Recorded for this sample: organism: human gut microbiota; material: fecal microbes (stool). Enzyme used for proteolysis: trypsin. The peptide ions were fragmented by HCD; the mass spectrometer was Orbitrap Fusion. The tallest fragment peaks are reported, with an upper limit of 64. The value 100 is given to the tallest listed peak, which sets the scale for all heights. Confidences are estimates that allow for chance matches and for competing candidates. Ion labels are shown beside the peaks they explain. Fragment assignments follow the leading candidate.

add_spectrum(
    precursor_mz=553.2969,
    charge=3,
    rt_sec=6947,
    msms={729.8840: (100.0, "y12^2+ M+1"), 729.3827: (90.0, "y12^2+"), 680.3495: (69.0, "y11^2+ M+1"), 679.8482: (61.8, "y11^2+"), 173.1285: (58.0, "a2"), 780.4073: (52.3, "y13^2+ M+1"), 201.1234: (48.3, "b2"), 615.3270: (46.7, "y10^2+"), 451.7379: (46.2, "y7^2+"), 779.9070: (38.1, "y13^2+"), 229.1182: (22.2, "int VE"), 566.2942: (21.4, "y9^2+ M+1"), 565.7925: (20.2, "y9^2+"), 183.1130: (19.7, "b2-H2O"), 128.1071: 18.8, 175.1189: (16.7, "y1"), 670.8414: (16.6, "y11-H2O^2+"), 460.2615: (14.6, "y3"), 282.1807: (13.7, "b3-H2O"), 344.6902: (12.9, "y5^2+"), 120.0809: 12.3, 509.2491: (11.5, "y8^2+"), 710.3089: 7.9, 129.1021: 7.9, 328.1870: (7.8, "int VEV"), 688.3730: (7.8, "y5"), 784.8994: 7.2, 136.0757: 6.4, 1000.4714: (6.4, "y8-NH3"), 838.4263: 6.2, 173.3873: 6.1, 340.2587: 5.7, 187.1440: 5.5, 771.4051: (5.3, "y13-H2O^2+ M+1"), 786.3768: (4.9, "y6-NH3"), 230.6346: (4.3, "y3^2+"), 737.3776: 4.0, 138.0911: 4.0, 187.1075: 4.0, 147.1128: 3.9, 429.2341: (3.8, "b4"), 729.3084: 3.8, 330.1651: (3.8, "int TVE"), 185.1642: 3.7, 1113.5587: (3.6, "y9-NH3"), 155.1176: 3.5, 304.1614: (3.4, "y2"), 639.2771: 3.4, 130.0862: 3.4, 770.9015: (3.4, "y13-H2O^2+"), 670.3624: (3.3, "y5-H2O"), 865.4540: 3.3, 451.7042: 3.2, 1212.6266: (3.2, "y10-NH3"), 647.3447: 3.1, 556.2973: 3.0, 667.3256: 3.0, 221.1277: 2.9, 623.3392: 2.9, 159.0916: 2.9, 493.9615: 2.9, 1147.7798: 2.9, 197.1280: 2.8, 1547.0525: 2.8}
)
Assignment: VTVEVLDVDLDRER, probability 0.99
Mods: none; Chemical formula: C70H120N20O26; Precursor mass error: +0.4 ppm; Share of listed intensity explained: 85%; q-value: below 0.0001; Neutral mass: 1656.869 Da; Stretches of unproven order: V8-D9, L10-D11